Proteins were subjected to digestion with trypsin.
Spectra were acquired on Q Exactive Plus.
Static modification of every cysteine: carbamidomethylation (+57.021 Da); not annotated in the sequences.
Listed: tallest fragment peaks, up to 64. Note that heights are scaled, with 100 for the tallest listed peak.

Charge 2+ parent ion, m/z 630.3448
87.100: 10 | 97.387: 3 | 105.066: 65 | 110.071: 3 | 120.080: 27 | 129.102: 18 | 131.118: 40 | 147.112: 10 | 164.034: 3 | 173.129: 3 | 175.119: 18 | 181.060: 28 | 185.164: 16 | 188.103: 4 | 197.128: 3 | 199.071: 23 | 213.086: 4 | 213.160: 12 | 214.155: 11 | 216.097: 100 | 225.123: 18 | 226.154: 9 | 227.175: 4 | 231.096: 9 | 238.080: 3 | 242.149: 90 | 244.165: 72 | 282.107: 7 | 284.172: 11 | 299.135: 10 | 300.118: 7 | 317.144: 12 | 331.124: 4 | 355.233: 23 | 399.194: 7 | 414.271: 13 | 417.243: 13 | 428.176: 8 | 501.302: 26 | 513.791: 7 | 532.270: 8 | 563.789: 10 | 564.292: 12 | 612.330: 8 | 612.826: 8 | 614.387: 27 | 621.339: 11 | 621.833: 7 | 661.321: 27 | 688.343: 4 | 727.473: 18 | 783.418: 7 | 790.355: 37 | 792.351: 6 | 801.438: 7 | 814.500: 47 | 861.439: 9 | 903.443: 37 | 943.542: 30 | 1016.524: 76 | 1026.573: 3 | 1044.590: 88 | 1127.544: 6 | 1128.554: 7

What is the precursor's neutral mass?
The neutral mass is 1258.675 Da, from (m/z − 1.00728) × 2.

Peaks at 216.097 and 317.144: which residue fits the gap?
The gap amounts to 101.047; the matching residue is threonine (T) at residue mass 101.048.

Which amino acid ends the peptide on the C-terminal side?
That is lysine (K).

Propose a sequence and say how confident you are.
SQTESLLSGLPK
Estimated probability: 99%
Also possible: -

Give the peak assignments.
129.102 y1-H2O | 147.112 y1 | 188.103 a2 | 199.071 b2-NH3 | 213.086 TE-H2O internal | 216.097 b2 | 226.154 y2-H2O | 227.175 LL internal | 231.096 TE internal | 244.165 y2 | 299.135 b3-H2O | 300.118 b3-NH3 | 317.144 b3 | 355.233 y7-H2O 2+ | 414.271 y4 | 428.176 b4-H2O | 501.302 y5 | 513.791 y10-H2O 2+ | 614.387 y6 | 621.339 precursor-H2O 2+ | 621.833 precursor-NH3 2+ | 727.473 y7 | 814.500 y8 | 903.443 b9 | 943.542 y9 | 1016.524 b10 | 1026.573 y10-H2O | 1044.590 y10

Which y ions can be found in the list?
y1, y2, y4, y5, y6, y7, y8, y9 and y10.

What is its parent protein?
Nop domain-containing protein (NEZAVI_LOCUS2261, A0A9P0GYT1), residues 121 to 132.

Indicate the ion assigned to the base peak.
m/z 216.097, ion b2, the first 2 residues (SQ), charge 1+.